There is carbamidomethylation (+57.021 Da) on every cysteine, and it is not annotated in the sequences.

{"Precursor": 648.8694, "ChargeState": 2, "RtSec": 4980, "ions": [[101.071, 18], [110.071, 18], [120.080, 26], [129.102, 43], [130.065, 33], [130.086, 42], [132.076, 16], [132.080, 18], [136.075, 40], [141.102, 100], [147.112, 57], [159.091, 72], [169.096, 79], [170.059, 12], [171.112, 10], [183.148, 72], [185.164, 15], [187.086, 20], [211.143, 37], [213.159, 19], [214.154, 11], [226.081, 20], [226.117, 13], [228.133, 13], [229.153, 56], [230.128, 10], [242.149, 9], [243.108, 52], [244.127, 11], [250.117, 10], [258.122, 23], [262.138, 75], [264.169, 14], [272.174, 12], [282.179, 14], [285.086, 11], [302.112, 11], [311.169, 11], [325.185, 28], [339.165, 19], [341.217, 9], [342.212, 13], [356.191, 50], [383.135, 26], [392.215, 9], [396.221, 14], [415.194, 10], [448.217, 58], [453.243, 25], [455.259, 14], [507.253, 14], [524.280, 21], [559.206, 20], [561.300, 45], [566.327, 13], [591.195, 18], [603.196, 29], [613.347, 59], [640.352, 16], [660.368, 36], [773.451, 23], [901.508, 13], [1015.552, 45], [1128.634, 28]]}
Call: APLNQIVLWDK
Assignment confidence: secure
Mods: none
Formula: C61H97N15O16
Precursor mass error: +0.4 ppm
Intensity explained: 72%
Bond coverage: 10 of 10
Species: Brugia malayi
Observed mass: 1295.724 Da
Residues the ladder does not order: none
Labelled peaks:
  141.102 a2+
  169.096 b2+
  262.138 y2+
  183.148 int. PL-CO
  159.091 imm(W)
  613.347 y10++
  448.217 y3+
  147.112 y1+
  243.108 int. NQ
  356.191 int. LNQ
  1015.552 y8+
  561.300 y4+
  129.102 y1-H2O+
  130.086 y1-NH3+
  211.143 int. PL
  660.368 y5+
  325.185 int. PLN
  1128.634 y9+
  453.243 int. PLNQ
  773.451 y6+
  524.280 b5+
  213.159 int. IV
  101.071 imm(Q)
  640.352 precursor-NH3++
  185.164 int. IV-CO
  282.179 b3+
  396.221 b4+
  264.169 b3-H2O+
  455.259 int. NQIV
  507.253 b5-NH3+
  566.327 int. PLNQI
  228.133 int. LN
  901.508 y7+
  214.154 int. QI-CO
  302.112 int. WD
  244.127 y2-H2O+
  415.194 int. LWD
  242.149 int. QI
  341.217 int. QIV

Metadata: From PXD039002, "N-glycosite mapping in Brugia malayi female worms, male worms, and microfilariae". The specimen is from Brugia malayi. Recorded for this sample: material: microfilariae; time: microfilariae; treatment: PNGase F deglycosylation in 18O water; extract: total tryptic peptides (no enrichment). Protease: trypsin. Acquisition: HCD on Q Exactive.